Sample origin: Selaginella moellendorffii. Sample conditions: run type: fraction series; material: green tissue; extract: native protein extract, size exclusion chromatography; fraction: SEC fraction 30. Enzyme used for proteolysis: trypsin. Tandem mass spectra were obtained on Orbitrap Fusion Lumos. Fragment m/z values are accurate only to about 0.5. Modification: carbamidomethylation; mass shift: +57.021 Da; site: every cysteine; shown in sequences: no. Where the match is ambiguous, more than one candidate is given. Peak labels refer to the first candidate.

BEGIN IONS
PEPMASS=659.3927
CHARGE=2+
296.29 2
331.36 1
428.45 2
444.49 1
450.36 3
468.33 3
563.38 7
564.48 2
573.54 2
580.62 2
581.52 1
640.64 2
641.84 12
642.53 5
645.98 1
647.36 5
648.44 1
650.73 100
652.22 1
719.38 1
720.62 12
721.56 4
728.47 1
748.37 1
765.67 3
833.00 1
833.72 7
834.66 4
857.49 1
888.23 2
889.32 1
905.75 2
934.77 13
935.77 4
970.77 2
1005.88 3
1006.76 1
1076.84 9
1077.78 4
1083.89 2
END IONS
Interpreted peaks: 331.36 y3; 444.49 y4; 573.54 y5; 720.62 y6; 833.72 y7; 934.77 y8; 1005.88 y9; 1076.84 y10; 468.33 b5-NH3; 970.77 b9-NH3; 650.73 precursor-H2O²⁺; 721.56 y6 isotope; 834.66 y7 isotope; 935.77 y8 isotope; 1006.76 y9 isotope; 1077.78 y10 isotope
Putative IDs:
1. QIAATIFELIAK (prob. 99%)
Mods: none | Chemical formula: C62H104N14O17 | Explained intensity: 73% | Observed mass: 1316.771 Da | Residues whose order the peaks leave open: Q1-I2, I10-K12